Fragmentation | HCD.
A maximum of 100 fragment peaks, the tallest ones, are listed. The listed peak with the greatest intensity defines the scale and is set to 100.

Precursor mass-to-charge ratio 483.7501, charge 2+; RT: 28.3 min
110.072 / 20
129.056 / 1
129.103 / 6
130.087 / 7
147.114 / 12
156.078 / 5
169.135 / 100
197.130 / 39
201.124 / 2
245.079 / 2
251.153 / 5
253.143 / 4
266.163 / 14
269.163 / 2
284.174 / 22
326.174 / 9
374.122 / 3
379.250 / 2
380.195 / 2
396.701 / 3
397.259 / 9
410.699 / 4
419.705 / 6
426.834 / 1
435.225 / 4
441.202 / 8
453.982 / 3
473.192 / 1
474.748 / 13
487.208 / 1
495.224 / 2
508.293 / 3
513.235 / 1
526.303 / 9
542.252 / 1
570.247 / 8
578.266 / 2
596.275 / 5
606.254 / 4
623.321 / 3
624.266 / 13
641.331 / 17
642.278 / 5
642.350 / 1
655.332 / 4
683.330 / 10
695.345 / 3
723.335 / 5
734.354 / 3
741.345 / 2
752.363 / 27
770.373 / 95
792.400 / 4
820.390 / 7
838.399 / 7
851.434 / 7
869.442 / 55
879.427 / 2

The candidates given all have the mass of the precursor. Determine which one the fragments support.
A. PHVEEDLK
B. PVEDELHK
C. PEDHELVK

B: PVEDELHK. Count of matched b and y ions: 5 for A, 15 for B and 5 for C.

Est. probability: 99%
Peaks accounted for:
* 147.114 = y(1)
* 284.174 = y(2)
* 397.259 = y(3)
* 526.303 = y(4)
* 641.331 = y(5)
* 770.373 = y(6)
* 869.442 = y(7)
* 435.225 = y(7)++
* 197.130 = b(2)
* 326.174 = b(3)
* 441.202 = b(4)
* 570.247 = b(5)
* 683.330 = b(6)
* 820.390 = b(7)
* 410.699 = b(7)++
* 129.103 = y(1)-H2O
* 130.087 = y(1)-NH3
* 266.163 = y(2)-H2O
* 379.250 = y(3)-H2O
* 508.293 = y(4)-H2O
* 623.321 = y(5)-H2O
* 752.363 = y(6)-H2O
* 851.434 = y(7)-H2O
* 169.135 = a(2)
* 542.252 = a(5)
* 655.332 = a(6)
* 792.400 = a(7)
* 474.748 = p-H2O++
* 245.079 = internal ED
* 251.153 = internal LH
* 374.122 = internal EDE
* 380.195 = internal ELH
* 473.192 = internal VEDE
* 487.208 = internal EDEL
* 495.224 = internal DELH
* 110.072 = H immonium